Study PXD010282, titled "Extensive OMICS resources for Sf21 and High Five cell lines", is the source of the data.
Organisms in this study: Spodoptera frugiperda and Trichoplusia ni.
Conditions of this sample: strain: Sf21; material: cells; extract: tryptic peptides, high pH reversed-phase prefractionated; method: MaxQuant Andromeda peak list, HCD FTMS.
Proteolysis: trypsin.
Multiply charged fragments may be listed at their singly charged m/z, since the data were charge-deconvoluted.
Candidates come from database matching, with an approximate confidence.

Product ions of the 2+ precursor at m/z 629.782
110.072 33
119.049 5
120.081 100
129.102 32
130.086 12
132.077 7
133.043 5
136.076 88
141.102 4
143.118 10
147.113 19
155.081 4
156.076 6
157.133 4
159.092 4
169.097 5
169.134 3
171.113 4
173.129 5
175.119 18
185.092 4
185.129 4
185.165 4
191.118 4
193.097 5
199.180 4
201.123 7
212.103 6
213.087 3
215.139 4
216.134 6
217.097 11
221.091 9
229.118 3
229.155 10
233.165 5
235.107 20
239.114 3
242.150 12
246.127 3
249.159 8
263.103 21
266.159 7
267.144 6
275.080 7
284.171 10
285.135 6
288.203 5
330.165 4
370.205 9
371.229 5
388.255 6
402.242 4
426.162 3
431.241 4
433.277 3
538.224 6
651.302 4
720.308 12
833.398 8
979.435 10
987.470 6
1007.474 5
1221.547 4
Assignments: {"y1": 147.113, "y2": 284.171, "y3": 431.241, "y5": 720.308, "y6": 833.398, "b2": 263.103, "b3": 426.162, "y1-H2O": 129.102, "y1-NH3": 130.086, "y2-H2O": 266.159, "y2-NH3": 267.144, "y7-NH3": 979.435, "a2": 235.107, "int. FH": 285.135, "imm. H": 110.072, "imm. F": 120.081, "imm. C(cam)": 133.043, "imm. Y": 136.076}
Candidate: FDYLC[+57.0215]EFHK (99%)
Monoisotopic mass: 1257.5488 Da
Bonds covered: 6 of 8
Residues the ladder does not order: F1-D2, C5-E6